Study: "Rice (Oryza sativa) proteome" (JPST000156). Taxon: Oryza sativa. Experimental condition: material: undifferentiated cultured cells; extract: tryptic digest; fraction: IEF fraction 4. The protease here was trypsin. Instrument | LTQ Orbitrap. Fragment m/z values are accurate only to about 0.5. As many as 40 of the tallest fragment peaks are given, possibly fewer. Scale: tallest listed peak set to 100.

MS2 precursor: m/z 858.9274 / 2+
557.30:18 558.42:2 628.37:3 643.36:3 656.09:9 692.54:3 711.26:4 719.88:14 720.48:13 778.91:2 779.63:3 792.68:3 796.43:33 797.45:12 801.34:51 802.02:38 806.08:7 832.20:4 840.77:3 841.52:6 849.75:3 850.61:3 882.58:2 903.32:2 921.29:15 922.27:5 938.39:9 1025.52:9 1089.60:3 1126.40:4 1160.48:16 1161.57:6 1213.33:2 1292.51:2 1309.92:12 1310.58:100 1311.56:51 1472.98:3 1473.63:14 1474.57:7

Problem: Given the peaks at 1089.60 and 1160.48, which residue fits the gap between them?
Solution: It works out to 70.88, which fits alanine (A) (residue mass 71.04).

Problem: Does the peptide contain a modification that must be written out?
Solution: No modification to report.

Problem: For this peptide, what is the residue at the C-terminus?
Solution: Lysine, i.e. K.

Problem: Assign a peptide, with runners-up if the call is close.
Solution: DYKPSTSAAPAAPSEPK (99%)

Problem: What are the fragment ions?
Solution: 1310.58: y14, 801.34: y16²⁺, 1311.56: y14 M+1, 796.43: y8, 557.30: y5, 1160.48: b12, 921.29: b9, 719.88: y15²⁺, 1473.63: b15, 797.45: y8 M+1, 656.09: y14²⁺, 1025.52: y11, 938.39: y10, 1474.57: b15 M+1, 1161.57: b12 M+1, 922.27: b9 M+1, 832.20: b8-H2O, 1126.40: y12, 628.37: y6, 1089.60: b11, 903.32: b9-H2O, 558.42: y5 M+1, 1292.51: y14-H2O

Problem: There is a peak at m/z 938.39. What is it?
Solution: The peak at m/z 938.39 is y10: the last 10 residues (AAPAAPSEPK), charge 1+.

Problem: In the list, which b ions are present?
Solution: b9, b11, b12 and b15.